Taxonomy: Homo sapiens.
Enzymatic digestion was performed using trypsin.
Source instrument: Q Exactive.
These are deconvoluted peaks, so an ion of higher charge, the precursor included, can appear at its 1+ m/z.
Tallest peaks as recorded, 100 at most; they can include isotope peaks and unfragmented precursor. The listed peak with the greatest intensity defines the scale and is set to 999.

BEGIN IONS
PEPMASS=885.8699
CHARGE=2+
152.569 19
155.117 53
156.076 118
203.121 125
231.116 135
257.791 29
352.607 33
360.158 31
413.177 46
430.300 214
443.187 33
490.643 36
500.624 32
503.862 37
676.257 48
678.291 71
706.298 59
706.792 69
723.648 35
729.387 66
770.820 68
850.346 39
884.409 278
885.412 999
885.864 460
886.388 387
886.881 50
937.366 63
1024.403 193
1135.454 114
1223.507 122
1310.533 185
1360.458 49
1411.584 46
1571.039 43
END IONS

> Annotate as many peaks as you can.
- precursor^2+, 885.864
- y9, 1024.403
- y12, 1310.533
- b2, 231.116
- a2, 203.121
- y11, 1223.507
- y1, 156.076
- y10-17, 1135.454
- y5, 678.291
- y14^2+, 770.820
- y8, 937.366
- y13^2+, 706.298
- y13, 1411.584
- y3, 413.177
- y7, 850.346
- b4-18, 443.187
- b3, 360.158

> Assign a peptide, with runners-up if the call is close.
VMETSAQSSGDHQEQH
Assignment confidence: confident

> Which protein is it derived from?
Nucleoprotein TPR (TPR, P12270), residues 1455 to 1470.

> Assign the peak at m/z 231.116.
The signal at m/z 231.116 is annotated b2: the first 2 residues (VM), charge 1+.

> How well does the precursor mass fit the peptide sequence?
A theoretical m/z of 885.8710 puts the error at -1.3 ppm.

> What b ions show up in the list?
b2 and b3.